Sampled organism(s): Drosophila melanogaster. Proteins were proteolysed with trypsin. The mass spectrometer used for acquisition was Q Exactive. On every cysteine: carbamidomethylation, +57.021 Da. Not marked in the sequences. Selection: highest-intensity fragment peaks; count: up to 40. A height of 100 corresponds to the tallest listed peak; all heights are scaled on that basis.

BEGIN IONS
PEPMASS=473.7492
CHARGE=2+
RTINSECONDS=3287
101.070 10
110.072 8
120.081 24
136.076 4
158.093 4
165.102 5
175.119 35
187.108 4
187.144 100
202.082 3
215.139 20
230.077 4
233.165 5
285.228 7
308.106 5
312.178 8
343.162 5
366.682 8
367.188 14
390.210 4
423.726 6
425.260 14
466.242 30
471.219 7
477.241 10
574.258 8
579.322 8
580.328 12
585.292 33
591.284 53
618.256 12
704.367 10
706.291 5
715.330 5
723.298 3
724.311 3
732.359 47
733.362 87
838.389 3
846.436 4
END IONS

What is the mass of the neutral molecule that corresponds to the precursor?
945.484 Da, calculated as (m/z − 1.00728) × 2.

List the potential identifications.
- TLFCIHR [0.99]

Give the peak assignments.
imm. H = 110.072, imm. F = 120.081, y1-NH3 = 158.093, y1 = 175.119, a2 = 187.144, b2 = 215.139, int(FC) = 308.106, y2 = 312.178, y5^2 = 366.682, y3 = 425.260, y4 = 585.292, y5-NH3 = 715.330, y5 = 732.359
Likely interfering peptide: NDLQM(+15.99)VINSTNR/3 at m/z 474.23, with b2 = 230.077, b3 = 343.162, y3 = 390.210, b4 = 471.219, y4 = 477.241, y5 = 591.284, b5 = 618.256, y6 = 704.367